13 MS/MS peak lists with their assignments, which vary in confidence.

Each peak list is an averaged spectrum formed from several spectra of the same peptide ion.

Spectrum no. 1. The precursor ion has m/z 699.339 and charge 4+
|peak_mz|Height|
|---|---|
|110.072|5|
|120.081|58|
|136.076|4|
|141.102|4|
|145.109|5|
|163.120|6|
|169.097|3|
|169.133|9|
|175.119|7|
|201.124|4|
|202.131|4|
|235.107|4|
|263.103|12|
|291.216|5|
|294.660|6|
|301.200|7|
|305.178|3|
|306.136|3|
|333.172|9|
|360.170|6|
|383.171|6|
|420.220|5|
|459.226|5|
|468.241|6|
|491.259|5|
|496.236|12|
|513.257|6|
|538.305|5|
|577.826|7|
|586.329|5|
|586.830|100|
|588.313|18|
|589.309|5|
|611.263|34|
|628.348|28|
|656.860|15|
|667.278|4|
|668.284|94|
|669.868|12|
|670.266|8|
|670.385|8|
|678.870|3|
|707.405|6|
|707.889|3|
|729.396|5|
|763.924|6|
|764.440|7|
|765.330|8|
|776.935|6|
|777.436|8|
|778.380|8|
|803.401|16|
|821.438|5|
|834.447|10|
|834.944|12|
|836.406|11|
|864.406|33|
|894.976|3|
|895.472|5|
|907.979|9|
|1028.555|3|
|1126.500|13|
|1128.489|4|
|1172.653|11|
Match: (+144.10)-GMYDGPVFDLTTT(+79.97)PK(+144.10)GGTPAGSTR (prob. 95%)
Backbone bonds with an ion: 16 of 23
From protein: Dihydropyrimidinase-related protein 3 (Dpysl3, Q62188)
Protein's organism: Mus musculus
Annotation: 120.081: immonium F | 136.076: immonium Y | 141.102: PA-CO internal | 145.109: cleaved tag | 169.097: PA internal | 175.119: y1 | 202.131: b1 | 235.107: FD-CO internal | 263.103: FD internal | 294.660: y6++ | 305.178: a2 | 333.172: b2 | 420.220: y4 | 459.226: PVFD internal | 468.241: a3 | 491.259: y5 | 496.236: b3 | 538.305: y10++ | 577.826: y11-H2O++ | 586.830: y11++ | 588.313: y6 | 589.309: y6 isotope | 611.263: b4 | 628.348: y12-H3PO4++ | 668.284: b5 | 678.870: y13-H3PO4++ | 729.396: y14-H3PO4++ | 765.330: b6 | 778.380: y14++ | 803.401: y9 | 836.406: a7 | 864.406: b7 | 1126.500: b9 | 1172.653: y11

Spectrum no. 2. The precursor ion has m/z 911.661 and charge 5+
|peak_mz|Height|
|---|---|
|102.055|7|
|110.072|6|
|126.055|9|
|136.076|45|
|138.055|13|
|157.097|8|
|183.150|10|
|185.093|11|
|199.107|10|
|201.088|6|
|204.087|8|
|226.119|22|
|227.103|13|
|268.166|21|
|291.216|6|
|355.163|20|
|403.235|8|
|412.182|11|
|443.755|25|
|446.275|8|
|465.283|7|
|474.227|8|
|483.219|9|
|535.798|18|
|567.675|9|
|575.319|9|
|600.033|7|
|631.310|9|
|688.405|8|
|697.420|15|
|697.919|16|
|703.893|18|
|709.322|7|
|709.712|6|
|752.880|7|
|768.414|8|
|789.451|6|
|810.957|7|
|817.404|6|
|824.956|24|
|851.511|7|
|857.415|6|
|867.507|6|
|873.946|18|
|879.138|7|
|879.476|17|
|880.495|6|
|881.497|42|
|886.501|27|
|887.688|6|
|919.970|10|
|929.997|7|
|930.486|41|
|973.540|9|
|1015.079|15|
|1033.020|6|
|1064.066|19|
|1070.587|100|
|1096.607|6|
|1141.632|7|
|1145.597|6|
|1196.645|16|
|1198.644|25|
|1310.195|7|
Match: (+144.10)-RGVHK(+144.10)EGS(+79.97)LGDELLPLGYAEPEPQEGASAGAPSPTLELASR (prob. 90%)
Backbone bonds with an ion: 17 of 40
From protein: BTB/POZ domain-containing protein KCTD12 (Kctd12, Q6WVG3)
Protein's organism: Mus musculus
Annotation: 102.055: immonium E | 110.072: immonium H | 136.076: immonium Y | 157.097: GV internal | 185.093: PS internal | 199.107: PT internal | 201.088: AE internal | 226.119: PQ internal | 227.103: EP internal | 268.166: PLG internal | 355.163: EPQ internal | 412.182: PQEG internal | 443.755: y8++ | 446.275: y4 | 483.219: PQEGA internal | 535.798: y10++ | 575.319: y5 | 631.310: PLGYAE internal | 688.405: y6 | 703.893: b11-H3PO4++ | 709.712: b17+++ | 752.880: b11++ | 768.414: b12-H3PO4++ | 789.451: y7 | 817.404: b12++ | 824.956: b13-H3PO4++ | 873.946: b13++ | 881.497: b14-H3PO4++ | 886.501: y8 | 919.970: y19++ | 930.486: b14++ | 973.540: y9 | 1015.079: b17-H3PO4++ | 1033.020: y21++ | 1064.066: b17++ | 1070.587: y10 | 1096.607: b18-H3PO4++ | 1141.632: y11 | 1145.597: b18++ | 1196.645: b20-H3PO4++ | 1198.644: y12

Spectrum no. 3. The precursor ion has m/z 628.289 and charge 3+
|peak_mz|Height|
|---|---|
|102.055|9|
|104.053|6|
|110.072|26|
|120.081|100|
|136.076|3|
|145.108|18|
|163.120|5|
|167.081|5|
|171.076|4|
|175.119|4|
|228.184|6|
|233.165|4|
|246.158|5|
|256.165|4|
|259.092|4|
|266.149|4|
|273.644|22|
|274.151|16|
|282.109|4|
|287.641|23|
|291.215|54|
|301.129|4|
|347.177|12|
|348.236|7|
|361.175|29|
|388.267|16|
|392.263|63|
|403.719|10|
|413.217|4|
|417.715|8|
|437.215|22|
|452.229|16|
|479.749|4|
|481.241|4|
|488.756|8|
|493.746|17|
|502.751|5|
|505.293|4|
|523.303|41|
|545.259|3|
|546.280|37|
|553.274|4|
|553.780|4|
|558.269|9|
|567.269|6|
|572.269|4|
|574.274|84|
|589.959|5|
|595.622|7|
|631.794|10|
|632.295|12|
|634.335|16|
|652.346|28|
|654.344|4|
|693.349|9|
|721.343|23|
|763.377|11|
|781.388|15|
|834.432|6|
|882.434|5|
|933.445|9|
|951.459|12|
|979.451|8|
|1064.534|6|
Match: (+144.10)-EYHFIS(+79.97)TEEMTK(+144.10) (prob. 98%)
Backbone bonds with an ion: 11 of 11
From protein: 55 kDa erythrocyte membrane protein (Mpp1, P70290)
Protein's organism: Mus musculus
Annotation: 102.055: immonium E | 104.053: immonium M | 110.072: immonium H | 120.081: immonium F | 136.076: immonium Y | 145.108: cleaved tag | 246.158: a1 | 259.092: EE internal | 274.151: b1 | 287.641: b3++ | 291.215: y1 | 301.129: YH internal | 361.175: b4++ | 392.263: y2 | 417.715: b5++ | 437.215: b2 | 452.229: b6-H3PO4++ | 502.751: b7-H3PO4++ | 505.293: y3-H2O | 523.303: y3 | 546.280: a3 | 567.269: b8-H3PO4++ | 574.274: b3 | 631.794: b9-H3PO4++ | 632.295: b9-H3PO4++ isotope | 634.335: y4-H2O | 652.346: y4 | 693.349: a4 | 721.343: b4 | 763.377: y5-H2O | 781.388: y5 | 834.432: b5 | 882.434: y6 | 951.459: y7-H3PO4 | 1064.534: y8-H3PO4

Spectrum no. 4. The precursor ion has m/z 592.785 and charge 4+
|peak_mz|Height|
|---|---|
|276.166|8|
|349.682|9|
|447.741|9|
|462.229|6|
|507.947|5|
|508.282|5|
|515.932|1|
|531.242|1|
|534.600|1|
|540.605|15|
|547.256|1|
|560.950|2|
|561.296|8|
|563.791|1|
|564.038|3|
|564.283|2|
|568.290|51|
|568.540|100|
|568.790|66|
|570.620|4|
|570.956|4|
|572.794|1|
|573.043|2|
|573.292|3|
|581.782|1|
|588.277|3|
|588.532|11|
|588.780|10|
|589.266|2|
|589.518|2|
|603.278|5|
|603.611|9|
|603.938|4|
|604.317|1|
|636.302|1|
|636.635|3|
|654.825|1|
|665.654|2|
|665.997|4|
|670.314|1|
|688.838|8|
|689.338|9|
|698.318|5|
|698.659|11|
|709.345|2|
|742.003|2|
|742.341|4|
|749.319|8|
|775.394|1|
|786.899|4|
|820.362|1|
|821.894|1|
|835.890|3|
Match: (+144.10)-SEWSDASQK(+144.10)S(+79.97)PVHVGETR (prob. 90%) or (+144.10)-SEWSDAS(+79.97)QK(+144.10)SPVHVGETR (prob. 5%)
The fragments leave the site open.
Backbone bonds with an ion: 9 of 17
From protein: Transcription intermediary factor 1-alpha (Trim24, Q64127)
Protein's organism: Mus musculus
Annotation, assuming the first: 276.166: y2 | 349.682: y6++ | 447.741: y8++ | 462.229: y4 | 531.242: y9++ | 540.605: y13+++ | 547.256: b3 | 561.296: y5 | 568.290: parent-H3PO4++++ | 568.540: parent-H3PO4++++ isotope | 568.790: parent-H3PO4++++ 2nd isotope | 588.277: parent-H2O++++ | 588.532: parent-NH3++++ | 588.780: parent-NH3++++ isotope | 603.278: b13+++ | 603.611: b13+++ isotope | 603.938: b13+++ 2nd isotope | 636.302: b14+++ | 636.635: b14+++ isotope | 688.838: b10-H3PO4++ | 689.338: b10-H3PO4++ isotope | 698.318: b16+++ | 698.659: b16+++ isotope | 749.319: b5 | 786.899: b12-H3PO4++ | 820.362: b6 | 835.890: b12++

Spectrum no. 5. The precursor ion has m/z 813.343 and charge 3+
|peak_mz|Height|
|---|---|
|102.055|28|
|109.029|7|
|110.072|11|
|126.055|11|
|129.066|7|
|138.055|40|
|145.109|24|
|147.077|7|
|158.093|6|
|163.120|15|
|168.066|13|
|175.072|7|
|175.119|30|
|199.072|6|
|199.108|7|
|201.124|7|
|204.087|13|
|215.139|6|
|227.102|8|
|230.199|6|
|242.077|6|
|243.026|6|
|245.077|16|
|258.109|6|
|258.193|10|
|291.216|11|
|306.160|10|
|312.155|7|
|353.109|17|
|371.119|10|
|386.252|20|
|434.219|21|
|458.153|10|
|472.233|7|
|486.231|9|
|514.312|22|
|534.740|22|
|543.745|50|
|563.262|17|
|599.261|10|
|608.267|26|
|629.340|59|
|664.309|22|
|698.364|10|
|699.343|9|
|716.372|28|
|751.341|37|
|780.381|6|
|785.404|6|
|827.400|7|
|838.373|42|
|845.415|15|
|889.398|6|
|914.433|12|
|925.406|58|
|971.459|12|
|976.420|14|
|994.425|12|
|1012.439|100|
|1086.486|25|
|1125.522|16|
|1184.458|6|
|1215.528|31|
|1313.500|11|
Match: (+144.10)-IQQDSES(+79.97)GDELSSSSTEQMR (prob. 99%)
Backbone bonds with an ion: 16 of 19
From protein: Rho GTPase-activating protein 12 (Arhgap12, Q8C0D4)
Protein's organism: Mus musculus
Annotation: 102.055: immonium E | 145.109: cleaved tag | 147.077: SS-CO internal | 158.093: y1-NH3 | 175.072: SS internal | 175.119: y1 | 201.124: LS internal | 230.199: a1 | 245.077: DE internal | 258.109: EQ internal | 258.193: b1 | 306.160: y2 | 386.252: b2 | 434.219: y3 | 514.312: b3 | 563.262: y4 | 629.340: b4 | 664.309: y5 | 698.364: b5-H2O | 699.343: b5-NH3 | 716.372: b5 | 751.341: y6 | 827.400: b6-H2O | 838.373: y7 | 845.415: b6 | 914.433: b7-H3PO4 | 925.406: y8 | 971.459: b8-H3PO4 | 1086.486: b9-H3PO4 | 1125.522: y10 | 1184.458: b9 | 1215.528: b10-H3PO4 | 1313.500: b10

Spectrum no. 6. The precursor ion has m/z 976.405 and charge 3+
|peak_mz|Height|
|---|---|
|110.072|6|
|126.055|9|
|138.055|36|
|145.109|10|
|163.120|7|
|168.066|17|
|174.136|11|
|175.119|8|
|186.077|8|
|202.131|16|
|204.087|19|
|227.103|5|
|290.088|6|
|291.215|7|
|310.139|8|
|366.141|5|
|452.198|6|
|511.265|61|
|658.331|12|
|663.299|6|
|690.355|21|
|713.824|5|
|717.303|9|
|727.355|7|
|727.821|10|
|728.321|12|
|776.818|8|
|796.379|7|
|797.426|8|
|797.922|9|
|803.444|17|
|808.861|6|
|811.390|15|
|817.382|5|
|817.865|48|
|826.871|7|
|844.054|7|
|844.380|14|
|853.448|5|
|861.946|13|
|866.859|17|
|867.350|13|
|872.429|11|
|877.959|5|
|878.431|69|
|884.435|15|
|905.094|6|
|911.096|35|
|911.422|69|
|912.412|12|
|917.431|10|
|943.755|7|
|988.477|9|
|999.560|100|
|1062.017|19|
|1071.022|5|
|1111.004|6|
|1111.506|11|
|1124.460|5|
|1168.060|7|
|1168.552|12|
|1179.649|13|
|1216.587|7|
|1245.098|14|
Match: (+144.10)-GPPDFS(+79.97)S(+79.97)DEEREPT(+79.97)PVLGSGASVGR (prob. 90%)
Backbone bonds with an ion: 7 of 24
From protein: Lamina-associated polypeptide 2, isoforms alpha/zeta (Tmpo, Q61033)
Protein's organism: Mus musculus
Annotation: 145.109: cleaved tag | 174.136: a1 | 175.119: y1 | 202.131: b1 | 310.139: PPD internal | 511.265: b4 | 658.331: b5 | 690.355: y8 | 727.355: b6-H3PO4 | 797.426: y16-H3PO4++ | 797.922: y16-H3PO4++ isotope | 803.444: y9 | 861.946: y17-H3PO4++ | 943.755: parent-H3PO4+++ | 999.560: y11 | 1179.649: y13-H3PO4

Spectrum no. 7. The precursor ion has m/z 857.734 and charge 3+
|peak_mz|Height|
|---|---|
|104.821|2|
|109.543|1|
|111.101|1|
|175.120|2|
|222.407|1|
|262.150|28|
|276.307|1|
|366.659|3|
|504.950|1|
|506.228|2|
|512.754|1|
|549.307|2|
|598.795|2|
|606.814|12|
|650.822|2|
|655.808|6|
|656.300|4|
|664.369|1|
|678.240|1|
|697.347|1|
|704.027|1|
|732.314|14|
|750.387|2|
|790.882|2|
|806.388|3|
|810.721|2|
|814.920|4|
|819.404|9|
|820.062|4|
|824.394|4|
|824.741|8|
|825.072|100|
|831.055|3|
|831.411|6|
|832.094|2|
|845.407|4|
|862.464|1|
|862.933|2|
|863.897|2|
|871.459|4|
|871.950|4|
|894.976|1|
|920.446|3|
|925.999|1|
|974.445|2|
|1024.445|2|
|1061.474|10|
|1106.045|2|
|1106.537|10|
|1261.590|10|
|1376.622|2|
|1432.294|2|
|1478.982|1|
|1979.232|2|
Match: (+144.10)-RMS(+79.97)REPTLDSISELPEEDSR (prob. 60%) or (+144.10)-RMSREPT(+79.97)LDSISELPEEDSR (prob. 30%)
The fragments leave the site open.
From protein: Obscurin (Obscn, A2AAJ9)
Protein's organism: Mus musculus
Annotation, assuming the first: 175.120: y1 | 262.150: y2 | 366.659: y6++ | 506.228: y4 | 549.307: b8-H3PO4++ | 606.814: b9-H3PO4++ | 655.808: b9++ | 656.300: b9++ isotope | 732.314: y6 | 750.387: b12-H3PO4++ | 790.882: b12-NH3++ | 814.920: b13-H3PO4++ | 825.072: parent-H3PO4+++ | 845.407: y7 | 863.897: b13++ | 871.459: b14-H3PO4++ | 871.950: b14-H3PO4++ isotope | 920.446: b14++ | 974.445: y8 | 1061.474: y9 | 1106.537: b18-H3PO4++ | 1261.590: y11 | 1376.622: y12

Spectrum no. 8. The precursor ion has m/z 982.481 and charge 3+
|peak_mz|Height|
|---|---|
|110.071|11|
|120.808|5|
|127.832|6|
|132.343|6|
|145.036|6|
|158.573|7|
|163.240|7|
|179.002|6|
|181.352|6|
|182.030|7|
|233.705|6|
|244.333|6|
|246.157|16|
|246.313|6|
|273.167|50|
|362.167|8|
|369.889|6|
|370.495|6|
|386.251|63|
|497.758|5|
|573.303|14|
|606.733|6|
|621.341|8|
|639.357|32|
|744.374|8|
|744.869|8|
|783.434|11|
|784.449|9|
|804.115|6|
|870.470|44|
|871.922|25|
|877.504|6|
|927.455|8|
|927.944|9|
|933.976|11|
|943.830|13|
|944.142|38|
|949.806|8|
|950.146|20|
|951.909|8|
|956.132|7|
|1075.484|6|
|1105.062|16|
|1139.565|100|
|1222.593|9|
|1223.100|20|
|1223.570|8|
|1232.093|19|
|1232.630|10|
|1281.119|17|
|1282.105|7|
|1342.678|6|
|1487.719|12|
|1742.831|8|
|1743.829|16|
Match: (+144.10)-QIPSS(+79.97)PLQQPASPNHPGDSPLPTEAR (prob. 80%) or (+144.10)-QIPS(+79.97)SPLQQPASPNHPGDSPLPTEAR (prob. 10%)
The fragments leave the site open.
From protein: Supervillin (Svil, Q8K4L3)
Protein's organism: Mus musculus
Annotation, assuming the first: 110.071: immonium H | 246.157: y2 | 273.167: b1 | 386.251: b2 | 573.303: y5 | 639.357: b5-H3PO4 | 744.374: y14++ | 744.869: y14++ isotope | 783.434: y7 | 784.449: y7 isotope | 870.470: y8 | 871.922: y17++ | 927.455: y18-NH3++ | 927.944: y18-NH3++ isotope | 949.806: parent-H3PO4+++ | 950.146: parent-H3PO4+++ isotope | 1105.062: y21++ | 1139.565: y11 | 1223.570: y23-NH3++ | 1232.093: y23++ | 1487.719: y14 | 1742.831: y17 | 1743.829: y17 isotope

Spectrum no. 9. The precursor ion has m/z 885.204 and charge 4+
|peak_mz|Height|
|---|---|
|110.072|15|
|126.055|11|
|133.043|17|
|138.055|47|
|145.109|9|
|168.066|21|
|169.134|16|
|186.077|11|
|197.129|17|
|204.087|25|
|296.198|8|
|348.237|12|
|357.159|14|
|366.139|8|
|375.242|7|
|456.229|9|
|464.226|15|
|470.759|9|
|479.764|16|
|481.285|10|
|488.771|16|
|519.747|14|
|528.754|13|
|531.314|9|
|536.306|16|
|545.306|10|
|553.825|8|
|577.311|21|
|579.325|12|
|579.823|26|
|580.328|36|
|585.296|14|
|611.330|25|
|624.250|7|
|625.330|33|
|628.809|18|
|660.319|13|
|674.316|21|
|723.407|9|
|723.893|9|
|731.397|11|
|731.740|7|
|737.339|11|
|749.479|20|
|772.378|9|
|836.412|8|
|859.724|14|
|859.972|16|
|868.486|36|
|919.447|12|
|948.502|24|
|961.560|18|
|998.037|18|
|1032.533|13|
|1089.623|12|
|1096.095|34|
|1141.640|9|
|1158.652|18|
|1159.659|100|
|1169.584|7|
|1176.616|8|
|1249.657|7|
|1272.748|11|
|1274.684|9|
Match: (+144.10)-QK(+144.10)STSS(+79.97)SLC(+57.02)PVVC(+57.02)PTAGHIPTPDK(+144.10)EGK(+144.10) (prob. 20%) or (+144.10)-QK(+144.10)S(+79.97)TSSSLC(+57.02)PVVC(+57.02)PTAGHIPTPDK(+144.10)EGK(+144.10) (prob. 20%) or (+144.10)-QK(+144.10)STS(+79.97)SSLC(+57.02)PVVC(+57.02)PTAGHIPTPDK(+144.10)EGK(+144.10) (prob. 20%) or (+144.10)-QK(+144.10)STSSS(+79.97)LC(+57.02)PVVC(+57.02)PTAGHIPTPDK(+144.10)EGK(+144.10) (prob. 20%) or something unlisted (prob. 20%)
The fragments leave the site open.
Annotation, assuming the first: 110.072: immonium H | 133.043: immonium C(cam) | 145.109: cleaved tag | 169.134: PV-CO internal | 197.129: PV internal | 296.198: PVV internal | 348.237: y2 | 357.159: C(+57.02)PV internal | 375.242: y4++ | 456.229: C(+57.02)PVV internal | 464.226: PTAGH internal | 481.285: y6++ | 488.771: b7-H3PO4++ | 528.754: b7-H2O++ | 577.311: PTAGHI internal | 579.325: y14+++ | 580.328: y8++ | 585.296: b8-H2O++ | 625.330: b9-H3PO4++ | 674.316: b9++ | 749.479: y4 | 772.378: b11++ | 859.972: y14-NH3++ | 868.486: y14++ | 948.502: y15++ | 961.560: y6 | 998.037: y16++ | 1089.623: b8-H3PO4 | 1096.095: y18++ | 1141.640: y8-H2O | 1159.659: y8 | 1169.584: b8-H2O | 1249.657: b9-H3PO4 | 1272.748: y9

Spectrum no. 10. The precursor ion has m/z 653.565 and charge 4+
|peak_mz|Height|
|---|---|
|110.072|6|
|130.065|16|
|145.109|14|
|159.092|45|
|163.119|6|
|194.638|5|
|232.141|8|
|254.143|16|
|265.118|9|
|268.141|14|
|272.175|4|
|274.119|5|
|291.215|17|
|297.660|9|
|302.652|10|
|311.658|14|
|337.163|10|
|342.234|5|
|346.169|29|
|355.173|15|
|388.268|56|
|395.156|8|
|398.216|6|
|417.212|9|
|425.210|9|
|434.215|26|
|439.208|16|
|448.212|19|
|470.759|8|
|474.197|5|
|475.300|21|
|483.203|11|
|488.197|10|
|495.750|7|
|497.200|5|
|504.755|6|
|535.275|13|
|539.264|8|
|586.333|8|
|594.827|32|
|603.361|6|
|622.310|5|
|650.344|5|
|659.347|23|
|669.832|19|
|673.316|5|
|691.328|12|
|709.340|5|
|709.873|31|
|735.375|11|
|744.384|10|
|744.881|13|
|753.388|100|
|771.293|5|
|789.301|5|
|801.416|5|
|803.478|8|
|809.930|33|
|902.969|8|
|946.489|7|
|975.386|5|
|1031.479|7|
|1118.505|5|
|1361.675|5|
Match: (+144.10)-SPS(+79.97)HSSWLSTEGGRDSIQSPK(+144.10) (prob. 85%) or (+144.10)-S(+79.97)PSHSSWLSTEGGRDSIQSPK(+144.10) (prob. 15%)
The fragments leave the site open.
Backbone bonds with an ion: 13 of 20
From protein: Rab11 family-interacting protein 5 (Rab11fip5, Q8R361)
Protein's organism: Mus musculus
Annotation, assuming the first: 110.072: immonium H | 145.109: cleaved tag | 159.092: immonium W | 194.638: y2++ | 232.141: b1 | 268.141: b4-H3PO4++ | 274.119: SW internal | 291.215: y1 | 311.658: b5-H3PO4++ | 355.173: b6-H3PO4++ | 388.268: y2 | 395.156: b6-H2O++ | 398.216: b3-H3PO4 | 448.212: b7-H3PO4++ | 475.300: y3 | 488.197: b7-H2O++ | 497.200: b7++ | 504.755: b8-H3PO4++ | 535.275: b4-H3PO4 | 586.333: y4-NH3 | 594.827: y10++ | 603.361: y4 | 622.310: b5-H3PO4 | 650.344: y11-H2O++ | 659.347: y11++ | 709.340: b6-H3PO4 | 709.873: y12++ | 744.384: y13-H2O++ | 744.881: y13-NH3++ | 753.388: y13++ | 789.301: b6-H2O | 801.416: y14-NH3++ | 803.478: y6 | 809.930: y14++ | 902.969: y15++ | 946.489: y16++ | 975.386: b7-H2O

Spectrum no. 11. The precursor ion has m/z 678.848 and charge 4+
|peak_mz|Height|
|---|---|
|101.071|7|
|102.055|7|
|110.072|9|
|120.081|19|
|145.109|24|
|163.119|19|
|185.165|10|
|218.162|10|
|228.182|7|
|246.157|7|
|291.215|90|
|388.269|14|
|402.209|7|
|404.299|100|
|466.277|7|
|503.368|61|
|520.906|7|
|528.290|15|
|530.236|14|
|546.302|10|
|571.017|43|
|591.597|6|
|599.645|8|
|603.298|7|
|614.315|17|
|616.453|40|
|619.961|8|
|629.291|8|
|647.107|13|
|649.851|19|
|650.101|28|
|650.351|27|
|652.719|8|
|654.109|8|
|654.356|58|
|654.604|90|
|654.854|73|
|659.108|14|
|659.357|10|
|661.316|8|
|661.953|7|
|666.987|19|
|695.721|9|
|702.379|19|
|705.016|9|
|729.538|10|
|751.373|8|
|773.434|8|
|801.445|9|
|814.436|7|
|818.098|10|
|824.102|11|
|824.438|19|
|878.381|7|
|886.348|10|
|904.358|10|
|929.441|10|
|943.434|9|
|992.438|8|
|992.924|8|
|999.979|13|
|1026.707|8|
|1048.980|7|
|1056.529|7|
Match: (+144.10)-TS(+79.97)SEEEDNRREEPSLLLVLK(+144.10) (prob. 50%) or (+144.10)-TSS(+79.97)EEEDNRREEPSLLLVLK(+144.10) (prob. 35%) or something unlisted (prob. 15%)
The fragments leave the site open.
From protein: Inositol hexakisphosphate and diphosphoinositol-pentakisphosphate kinase 2 (Ppip5k2, Q6ZQB6)
Protein's organism: Mus musculus
Annotation, assuming the first: 102.055: immonium E | 145.109: cleaved tag | 218.162: a1 | 246.157: b1 | 291.215: y1 | 402.209: b3-H3PO4 | 404.299: y2 | 503.368: y3 | 571.017: y13+++ | 616.453: y4 | 654.356: parent-H3PO4++++ | 654.604: parent-H3PO4++++ isotope | 654.854: parent-H3PO4++++ 2nd isotope | 661.953: b15+++ | 729.538: y5 | 943.434: b15-H3PO4++ | 999.979: b16-H3PO4++ | 1026.707: y8 | 1056.529: b17-H3PO4++

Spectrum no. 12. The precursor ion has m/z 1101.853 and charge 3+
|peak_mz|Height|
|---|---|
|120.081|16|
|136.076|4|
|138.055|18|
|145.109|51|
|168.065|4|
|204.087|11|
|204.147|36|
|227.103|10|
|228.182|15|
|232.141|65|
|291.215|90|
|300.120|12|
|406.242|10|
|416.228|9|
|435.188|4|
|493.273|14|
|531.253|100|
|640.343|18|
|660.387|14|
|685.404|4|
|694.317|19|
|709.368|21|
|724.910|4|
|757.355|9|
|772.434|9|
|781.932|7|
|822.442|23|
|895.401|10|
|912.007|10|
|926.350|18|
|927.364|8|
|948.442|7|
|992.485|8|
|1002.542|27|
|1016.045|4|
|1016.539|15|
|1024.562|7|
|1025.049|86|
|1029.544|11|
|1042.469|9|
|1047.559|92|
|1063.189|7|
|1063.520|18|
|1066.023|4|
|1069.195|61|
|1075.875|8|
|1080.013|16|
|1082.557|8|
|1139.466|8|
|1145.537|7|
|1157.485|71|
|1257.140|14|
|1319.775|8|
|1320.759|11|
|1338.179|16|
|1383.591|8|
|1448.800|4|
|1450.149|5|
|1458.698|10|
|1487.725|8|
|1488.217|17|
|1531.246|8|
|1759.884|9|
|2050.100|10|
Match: (+144.10)-SPSDYSNFDPEFLNEK(+144.10)PQLS(+79.97)FSDK(+144.10) (prob. 99%)
Backbone bonds with an ion: 14 of 23
From protein: Protein kinase C delta type (Prkcd, P28867)
Protein's organism: Mus musculus
Annotation: 120.081: immonium F | 136.076: immonium Y | 145.109: cleaved tag | 204.147: a1 | 227.103: PE internal | 232.141: b1 | 291.215: y1 | 300.120: PSD internal | 406.242: y2 | 416.228: b3 | 493.273: y3 | 531.253: b4 | 640.343: y4 | 660.387: y9-H3PO4++ | 694.317: b5 | 709.368: y9++ | 724.910: y10-H3PO4++ | 781.932: y11-H3PO4++ | 822.442: y6-H3PO4 | 895.401: b7 | 912.007: y13-H3PO4++ | 1025.049: y15-H3PO4++ | 1042.469: b8 | 1047.559: y8-H3PO4 | 1069.195: parent-H3PO4+++ | 1080.013: b16++ | 1082.557: y16-H3PO4++ | 1139.466: b9-H2O | 1145.537: y8 | 1157.485: b9 | 1319.775: y9-H3PO4 | 1320.759: y9-H3PO4 isotope | 1338.179: y20-H3PO4++ | 1383.591: b11 | 1448.800: y10-H3PO4 | 1487.725: y23-H3PO4++ | 1488.217: y23-H3PO4++ isotope

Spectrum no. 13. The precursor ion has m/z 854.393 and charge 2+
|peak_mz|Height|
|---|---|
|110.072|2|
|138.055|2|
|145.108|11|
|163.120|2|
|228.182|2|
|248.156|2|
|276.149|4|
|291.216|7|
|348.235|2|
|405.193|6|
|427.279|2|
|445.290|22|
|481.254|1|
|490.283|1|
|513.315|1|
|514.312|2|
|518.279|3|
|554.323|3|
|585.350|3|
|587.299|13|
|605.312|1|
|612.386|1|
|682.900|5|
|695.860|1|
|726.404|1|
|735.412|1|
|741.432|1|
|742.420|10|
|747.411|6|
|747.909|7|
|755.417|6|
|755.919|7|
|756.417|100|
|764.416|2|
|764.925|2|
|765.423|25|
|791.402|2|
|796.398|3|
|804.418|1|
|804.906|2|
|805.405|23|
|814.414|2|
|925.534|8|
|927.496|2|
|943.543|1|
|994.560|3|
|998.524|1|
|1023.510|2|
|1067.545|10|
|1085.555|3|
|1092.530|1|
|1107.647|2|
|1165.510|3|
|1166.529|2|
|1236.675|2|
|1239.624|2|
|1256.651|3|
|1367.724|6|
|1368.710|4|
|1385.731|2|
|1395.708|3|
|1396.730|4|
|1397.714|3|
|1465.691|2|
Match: (+144.10)-MELS(+79.97)PSRAS(+79.97)PGK(+144.10) (prob. 98%)
Backbone bonds with an ion: 7 of 11
From protein: Palmdelphin (Palmd, Q9JHU2)
Protein's organism: Mus musculus
Annotation: 145.108: cleaved tag | 248.156: a1 | 276.149: b1 | 291.216: y1 | 348.235: y2 | 405.193: b2 | 427.279: y3-H2O | 445.290: y3 | 490.283: a3 | 514.312: y4-H3PO4 | 518.279: b3 | 585.350: y5-H3PO4 | 587.299: b4-H3PO4 | 805.405: parent-H3PO4++ | 925.534: y8-H3PO4 | 998.524: b8-H3PO4 | 1023.510: y8 | 1092.530: y9-H3PO4 | 1165.510: b9-H3PO4 | 1166.529: b9-H3PO4 isotope

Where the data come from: Taxonomy: Mus musculus. Fragmentation used: HCD.